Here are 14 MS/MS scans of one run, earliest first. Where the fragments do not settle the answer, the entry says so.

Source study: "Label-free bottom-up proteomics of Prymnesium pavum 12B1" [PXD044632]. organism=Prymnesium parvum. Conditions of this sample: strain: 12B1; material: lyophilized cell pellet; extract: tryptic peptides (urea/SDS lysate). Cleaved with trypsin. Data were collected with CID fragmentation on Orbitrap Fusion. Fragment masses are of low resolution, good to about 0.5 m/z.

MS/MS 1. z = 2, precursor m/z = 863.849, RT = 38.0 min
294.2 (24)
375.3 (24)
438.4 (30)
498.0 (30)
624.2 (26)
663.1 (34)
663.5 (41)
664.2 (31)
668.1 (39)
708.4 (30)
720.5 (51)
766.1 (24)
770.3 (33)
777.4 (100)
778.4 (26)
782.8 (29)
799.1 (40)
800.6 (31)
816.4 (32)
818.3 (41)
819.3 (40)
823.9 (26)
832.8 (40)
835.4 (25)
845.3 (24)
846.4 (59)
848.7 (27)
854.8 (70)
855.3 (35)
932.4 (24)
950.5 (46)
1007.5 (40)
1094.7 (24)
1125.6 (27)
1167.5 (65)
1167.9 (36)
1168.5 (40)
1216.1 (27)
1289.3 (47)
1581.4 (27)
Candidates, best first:
- TSADGQC[+57.0215]DDGGP[+15.9949]GAQFK - 0.60
- none of these - 0.40
Peak annotations: 294.2 [y2], 375.3 [b4], 663.5 [y6], 720.5 [y7 or b7], 770.3 [y15++], 777.4 [y8], 778.4 [y8 13C], 835.4 [b8], 854.8 [parent-H2O++], 932.4 [b9-H2O], 950.5 [b9], 1007.5 [y10], 1167.5 [y11]

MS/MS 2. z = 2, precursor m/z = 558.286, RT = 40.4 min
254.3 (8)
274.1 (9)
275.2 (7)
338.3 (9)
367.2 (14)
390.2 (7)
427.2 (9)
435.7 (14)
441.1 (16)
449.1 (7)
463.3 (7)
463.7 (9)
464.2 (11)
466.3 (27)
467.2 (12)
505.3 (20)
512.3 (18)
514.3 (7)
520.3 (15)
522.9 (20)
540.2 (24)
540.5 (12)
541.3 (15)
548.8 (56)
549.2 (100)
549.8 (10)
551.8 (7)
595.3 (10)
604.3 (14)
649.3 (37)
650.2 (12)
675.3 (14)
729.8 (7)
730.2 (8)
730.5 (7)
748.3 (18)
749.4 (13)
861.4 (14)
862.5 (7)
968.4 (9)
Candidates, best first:
- GPVLVEANC[+57.0215]R as its M+1 isotope - 0.99
Share of listed intensity explained: 42%; Order taken from the database: G1-V3, N8-R10
Peak annotations: 254.3 [b3], 367.2 [b4], 449.1 [y3], 466.3 [b5], 520.3 [y4], 549.2 [parent-H2O++], 595.3 [b6], 649.3 [y5], 650.2 [y5 13C], 748.3 [y6], 861.4 [y7], 862.5 [y7 13C]

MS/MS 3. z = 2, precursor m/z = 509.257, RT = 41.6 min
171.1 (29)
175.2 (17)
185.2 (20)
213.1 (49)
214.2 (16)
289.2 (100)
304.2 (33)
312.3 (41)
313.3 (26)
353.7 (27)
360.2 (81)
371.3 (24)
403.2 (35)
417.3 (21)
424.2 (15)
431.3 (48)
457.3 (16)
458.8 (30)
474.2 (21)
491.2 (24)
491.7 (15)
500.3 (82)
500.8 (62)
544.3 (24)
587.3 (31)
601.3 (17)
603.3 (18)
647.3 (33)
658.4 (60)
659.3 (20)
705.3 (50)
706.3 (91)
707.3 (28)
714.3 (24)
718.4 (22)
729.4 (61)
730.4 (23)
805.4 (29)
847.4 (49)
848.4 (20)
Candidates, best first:
- AVEACLAAGGR - 0.99
Share of listed intensity explained: 53%; Order taken from the database: A1-V2
Peak annotations: 171.1 [b2], 175.2 [y1], 289.2 [y3], 360.2 [y4], 371.3 [b4], 424.2 [y9++], 431.3 [y5], 474.2 [b5], 500.3 [parent-H2O++], 544.3 [y6], 587.3 [b6], 647.3 [y7], 658.4 [b7], 659.3 [b7 13C], 718.4 [y8], 729.4 [b8], 730.4 [b8 13C], 847.4 [y9], 848.4 [y9 13C]

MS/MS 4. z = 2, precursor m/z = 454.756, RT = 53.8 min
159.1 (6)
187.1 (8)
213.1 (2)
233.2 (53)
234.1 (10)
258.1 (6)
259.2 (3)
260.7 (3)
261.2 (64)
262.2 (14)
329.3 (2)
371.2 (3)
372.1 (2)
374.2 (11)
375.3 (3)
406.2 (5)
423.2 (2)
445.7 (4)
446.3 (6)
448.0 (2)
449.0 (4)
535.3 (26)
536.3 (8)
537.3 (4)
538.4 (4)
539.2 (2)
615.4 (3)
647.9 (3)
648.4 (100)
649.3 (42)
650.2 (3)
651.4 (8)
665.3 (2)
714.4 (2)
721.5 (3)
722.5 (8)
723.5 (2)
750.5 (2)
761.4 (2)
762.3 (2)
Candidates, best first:
- FLISETAK - 0.80
- none of these - 0.20
Peak annotations: 233.2 [a2], 261.2 [b2], 374.2 [b3], 375.3 [b3 13C], 445.7 [parent-H2O++], 535.3 [y5], 536.3 [y5 13C], 648.4 [y6], 649.3 [y6 13C], 761.4 [y7]

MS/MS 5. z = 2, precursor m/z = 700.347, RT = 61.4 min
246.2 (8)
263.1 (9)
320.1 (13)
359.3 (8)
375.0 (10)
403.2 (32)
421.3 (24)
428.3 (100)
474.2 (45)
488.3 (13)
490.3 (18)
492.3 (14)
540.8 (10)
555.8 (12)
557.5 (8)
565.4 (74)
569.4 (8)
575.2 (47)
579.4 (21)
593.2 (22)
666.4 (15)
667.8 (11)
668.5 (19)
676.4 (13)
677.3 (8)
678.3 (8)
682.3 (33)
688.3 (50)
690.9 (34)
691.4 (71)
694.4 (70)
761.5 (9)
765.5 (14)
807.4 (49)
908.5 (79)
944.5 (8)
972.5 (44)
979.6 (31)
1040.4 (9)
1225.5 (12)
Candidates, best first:
- [+27.9949]-AYGTATIEHPGVR - 0.90
Share of listed intensity explained: 78%; Order taken from the database: A1-Y2, P10-V12
Peak annotations: 263.1 [b2], 320.1 [b3], 403.2 [b4-H2O], 421.3 [b4], 428.3 [y4], 474.2 [b5-H2O], 490.3 [y9++], 492.3 [b5], 540.8 [y10++], 565.4 [y5], 569.4 [y11++], 575.2 [b6-H2O], 593.2 [b6], 676.4 [y6-H2O], 688.3 [b7-H2O], 691.4 [parent-H2O++], 694.4 [y6], 807.4 [y7], 908.5 [y8], 944.5 [a9], 972.5 [b9], 979.6 [y9], 1225.5 [b12]

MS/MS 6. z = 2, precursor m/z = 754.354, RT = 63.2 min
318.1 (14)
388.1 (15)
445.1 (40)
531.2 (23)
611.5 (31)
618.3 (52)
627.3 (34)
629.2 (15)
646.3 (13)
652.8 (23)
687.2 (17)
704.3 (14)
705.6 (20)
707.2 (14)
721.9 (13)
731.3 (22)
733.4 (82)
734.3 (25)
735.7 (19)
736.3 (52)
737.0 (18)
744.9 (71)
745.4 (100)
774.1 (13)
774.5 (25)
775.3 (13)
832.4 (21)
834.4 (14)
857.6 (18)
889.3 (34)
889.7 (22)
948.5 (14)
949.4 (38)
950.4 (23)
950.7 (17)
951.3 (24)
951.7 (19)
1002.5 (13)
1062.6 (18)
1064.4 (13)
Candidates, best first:
- VEEM[+15.9949]LGVSDDLQR as its M+1 isotope - 0.99
Share of listed intensity explained: 40%; Order taken from the database: E2-M4, D10-R13
Peak annotations: 445.1 [y8++], 531.2 [y4], 618.3 [b5], 629.2 [y5-NH3], 646.3 [y5], 704.3 [y12++], 733.4 [y6], 734.3 [y6 13C], 744.9 [parent-H2O++], 774.5 [b7], 832.4 [y7], 889.3 [y8], 1002.5 [y9]

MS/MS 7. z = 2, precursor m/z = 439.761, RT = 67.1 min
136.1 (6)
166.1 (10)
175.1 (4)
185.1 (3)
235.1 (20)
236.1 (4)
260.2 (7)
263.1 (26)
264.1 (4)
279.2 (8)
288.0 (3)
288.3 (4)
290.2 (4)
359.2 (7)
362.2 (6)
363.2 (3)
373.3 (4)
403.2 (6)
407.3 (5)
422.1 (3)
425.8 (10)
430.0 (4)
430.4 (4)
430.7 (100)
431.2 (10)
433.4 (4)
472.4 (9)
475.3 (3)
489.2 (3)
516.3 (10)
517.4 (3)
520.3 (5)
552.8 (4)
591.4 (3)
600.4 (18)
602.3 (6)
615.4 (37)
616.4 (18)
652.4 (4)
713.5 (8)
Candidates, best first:
- YVVLLDR as its M+1 isotope - 0.90
- YVVLIDR as its M+1 isotope - 0.10
Leucine and isoleucine cannot be told apart here.
Share of listed intensity explained: 62%; Order taken from the database: Y1-V2
Peak annotations (first sequence): 175.1 [y1], 235.1 [a2], 263.1 [b2], 290.2 [y2], 362.2 [b3], 403.2 [y3], 430.7 [parent-H2O++], 431.2 [parent-NH3++], 475.3 [b4], 516.3 [y4], 517.4 [y4 13C], 615.4 [y5], 616.4 [y5 13C]

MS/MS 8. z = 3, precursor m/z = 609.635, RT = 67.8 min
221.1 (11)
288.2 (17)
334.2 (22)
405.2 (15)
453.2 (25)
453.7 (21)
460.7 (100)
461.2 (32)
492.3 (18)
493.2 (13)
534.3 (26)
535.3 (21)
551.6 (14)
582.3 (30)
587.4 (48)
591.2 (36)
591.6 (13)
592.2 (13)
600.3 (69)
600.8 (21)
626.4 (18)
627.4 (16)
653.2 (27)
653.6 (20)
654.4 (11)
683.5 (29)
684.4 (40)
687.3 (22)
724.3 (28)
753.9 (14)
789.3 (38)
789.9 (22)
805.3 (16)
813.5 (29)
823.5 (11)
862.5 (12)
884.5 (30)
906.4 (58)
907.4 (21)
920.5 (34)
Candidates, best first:
- KFTAEEVTPVAAEYDR as its M+1 isotope - 0.90
Share of listed intensity explained: 40%; Order taken from the database: K1-T8, Y14-R16
Peak annotations: 453.2 [y3], 453.7 [b8++], 460.7 [y8++], 582.3 [y4], 587.4 [b11++], 653.2 [y5], 687.3 [b13++], 724.3 [y6], 823.5 [y7], 906.4 [b8], 907.4 [b8 13C], 920.5 [y8]

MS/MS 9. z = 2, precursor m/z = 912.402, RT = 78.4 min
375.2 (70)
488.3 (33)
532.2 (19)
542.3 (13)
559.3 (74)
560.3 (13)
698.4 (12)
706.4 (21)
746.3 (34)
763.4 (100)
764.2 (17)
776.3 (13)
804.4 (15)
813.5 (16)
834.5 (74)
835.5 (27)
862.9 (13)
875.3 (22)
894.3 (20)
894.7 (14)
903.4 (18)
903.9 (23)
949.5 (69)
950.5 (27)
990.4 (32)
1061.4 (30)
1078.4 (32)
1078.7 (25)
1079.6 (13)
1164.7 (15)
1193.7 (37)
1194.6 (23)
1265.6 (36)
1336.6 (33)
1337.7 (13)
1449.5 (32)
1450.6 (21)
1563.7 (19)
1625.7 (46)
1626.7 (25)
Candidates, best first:
- VVDN[-17.0265]GYDEDAGFAINGGK - 0.65
- none of these - 0.35
Peak annotations: 375.2 [y4], 488.3 [y5], 542.3 [y6-NH3], 559.3 [y6], 560.3 [y6 13C], 698.4 [y14-H2O++], 706.4 [y7], 746.3 [b7], 763.4 [y8], 804.4 [y16-H2O++], 813.5 [y16++], 834.5 [y9], 835.5 [y9 13C], 862.9 [y17++], 875.3 [b8], 903.4 [parent-H2O++], 949.5 [y10], 950.5 [y10 13C], 990.4 [b9], 1061.4 [b10], 1078.4 [y11], 1193.7 [y12], 1194.6 [y12 13C], 1265.6 [b12], 1336.6 [b13], 1337.7 [b13 13C], 1449.5 [b14], 1450.6 [b14 13C], 1563.7 [b15], 1625.7 [y16], 1626.7 [y16 13C]

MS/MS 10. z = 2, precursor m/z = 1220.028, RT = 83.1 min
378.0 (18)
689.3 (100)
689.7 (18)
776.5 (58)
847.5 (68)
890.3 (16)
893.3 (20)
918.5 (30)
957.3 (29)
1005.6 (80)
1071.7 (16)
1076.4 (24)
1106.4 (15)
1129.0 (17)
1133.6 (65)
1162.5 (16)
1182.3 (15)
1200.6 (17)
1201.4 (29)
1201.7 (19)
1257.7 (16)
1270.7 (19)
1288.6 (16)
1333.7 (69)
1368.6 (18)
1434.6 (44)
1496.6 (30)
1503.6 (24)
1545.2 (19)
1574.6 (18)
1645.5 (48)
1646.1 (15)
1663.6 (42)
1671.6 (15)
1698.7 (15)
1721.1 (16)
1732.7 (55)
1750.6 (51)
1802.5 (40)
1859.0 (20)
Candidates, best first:
- FTTC[+57.0215]AC[+57.0215]DSYLSGASAASPTLC[+57.0215]AK - 0.99
Share of listed intensity explained: 73%; Order taken from the database: F1-A5, D7-S8, L10-S11, P18-L20, C21-K23
Peak annotations: 378.0 [y3], 689.3 [y6], 776.5 [y7], 847.5 [y8], 918.5 [y9], 1005.6 [y10], 1076.4 [y11], 1106.4 [b9], 1133.6 [y12], 1201.4 [b10-H2O], 1288.6 [b11-H2O], 1333.7 [y14], 1434.6 [b13], 1496.6 [y15], 1503.6 [b14-H2O], 1574.6 [b15-H2O], 1645.5 [b16-H2O], 1663.6 [b16], 1698.7 [y17], 1732.7 [b17-H2O], 1750.6 [b17], 1859.0 [y18]

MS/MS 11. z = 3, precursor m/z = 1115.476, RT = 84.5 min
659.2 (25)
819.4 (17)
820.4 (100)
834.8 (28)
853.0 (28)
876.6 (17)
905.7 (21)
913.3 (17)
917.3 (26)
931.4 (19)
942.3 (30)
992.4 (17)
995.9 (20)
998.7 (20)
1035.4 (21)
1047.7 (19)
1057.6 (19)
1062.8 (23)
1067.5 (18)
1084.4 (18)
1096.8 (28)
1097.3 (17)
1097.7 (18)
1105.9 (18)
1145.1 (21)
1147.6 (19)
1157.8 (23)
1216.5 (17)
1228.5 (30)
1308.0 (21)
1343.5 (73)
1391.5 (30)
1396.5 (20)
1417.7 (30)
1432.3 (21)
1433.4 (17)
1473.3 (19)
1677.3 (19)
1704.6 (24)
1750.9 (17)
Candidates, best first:
- LGLDMQANEEEDDDEPQTHNVSEQEAMLR as its M+1 isotope - 0.90
Share of listed intensity explained: 36%; Order taken from the database: L1-D4, M5-Q6, N8-E11, D14-E15, P16-N20, V21-R29
Peak annotations: 820.4 [y14++], 853.0 [b15++], 942.3 [y16++], 1057.6 [y18++], 1062.8 [y9], 1084.4 [b19++ or b10-NH3], 1308.0 [y22++], 1343.5 [y23++], 1473.3 [y25++], 1704.6 [b15]

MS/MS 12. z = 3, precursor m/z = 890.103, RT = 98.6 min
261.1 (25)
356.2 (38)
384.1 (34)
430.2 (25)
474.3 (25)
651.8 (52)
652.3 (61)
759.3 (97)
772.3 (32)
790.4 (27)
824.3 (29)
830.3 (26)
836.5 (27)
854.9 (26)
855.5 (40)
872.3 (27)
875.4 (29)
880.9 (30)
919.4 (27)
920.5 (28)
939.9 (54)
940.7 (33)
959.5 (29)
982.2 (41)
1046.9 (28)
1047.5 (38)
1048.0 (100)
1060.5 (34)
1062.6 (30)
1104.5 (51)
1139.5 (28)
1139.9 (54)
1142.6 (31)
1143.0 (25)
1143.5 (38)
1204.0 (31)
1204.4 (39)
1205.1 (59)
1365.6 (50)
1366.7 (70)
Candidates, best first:
- AALGAFEEGLKYDPTNANM[+15.9949]LAEVAR as its M+1 isotope - 0.90
Share of listed intensity explained: 30%; Order taken from the database: A1-A5, F6-E8, G9-L10, K11-D13, P14-T15, N16-A17, N18-A21, E22-R25
Peak annotations: 384.1 [b5], 474.3 [y4], 652.3 [y12++], 830.3 [b16-H2O++], 836.5 [y23-H2O+++], 854.9 [y15++], 875.4 [b17++], 919.4 [y8], 939.9 [y17++], 959.5 [b10], 1104.5 [y10], 1142.6 [y20++], 1365.6 [b13]

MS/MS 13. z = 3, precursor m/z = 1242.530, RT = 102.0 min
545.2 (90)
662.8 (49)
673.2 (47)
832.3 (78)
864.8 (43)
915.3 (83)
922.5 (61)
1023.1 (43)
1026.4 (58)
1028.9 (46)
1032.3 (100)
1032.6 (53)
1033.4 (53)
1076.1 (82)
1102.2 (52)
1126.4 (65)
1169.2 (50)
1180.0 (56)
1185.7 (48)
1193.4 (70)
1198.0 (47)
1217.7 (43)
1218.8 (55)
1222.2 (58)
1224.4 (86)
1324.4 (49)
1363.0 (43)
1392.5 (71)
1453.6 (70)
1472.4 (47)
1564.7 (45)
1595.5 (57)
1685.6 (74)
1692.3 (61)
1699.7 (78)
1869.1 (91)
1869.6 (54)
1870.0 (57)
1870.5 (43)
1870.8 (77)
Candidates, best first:
- GIALGNAC[+57.0215]WGGDAHSVQC[+57.0215]NGPNEEQNDMDLFYGK as its M+1 isotope - 0.60
- none of these - 0.40
Peak annotations: 1185.7 [y32+++], 1363.0 [y24++], 1564.7 [y27++], 1685.6 [y30++], 1699.7 [y14], 1870.8 [y16]

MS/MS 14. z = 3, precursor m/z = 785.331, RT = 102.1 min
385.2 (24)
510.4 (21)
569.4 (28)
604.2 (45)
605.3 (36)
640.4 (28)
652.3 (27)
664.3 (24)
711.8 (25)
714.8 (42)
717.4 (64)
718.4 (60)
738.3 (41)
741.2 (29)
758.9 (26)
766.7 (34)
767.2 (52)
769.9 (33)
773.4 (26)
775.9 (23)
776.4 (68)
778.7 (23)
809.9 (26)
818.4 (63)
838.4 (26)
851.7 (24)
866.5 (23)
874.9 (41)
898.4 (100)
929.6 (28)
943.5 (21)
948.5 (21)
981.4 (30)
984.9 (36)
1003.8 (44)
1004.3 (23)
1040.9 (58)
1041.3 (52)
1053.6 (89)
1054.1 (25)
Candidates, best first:
- FTVDC[+57.0215]SQPVDDGIMDAASFEK and a sodium ion in place of a proton (+21.982 Da), position not fixed by the fragments - 0.40
- none of these - 0.60
Peak annotations: 510.4 [y4], 652.3 [y6], 758.9 [y14++], 767.2 [y7], 838.4 [b7], 851.7 [b15++], 866.5 [y16++], 898.4 [y8], 1003.8 [y18++], 1053.6 [y19++]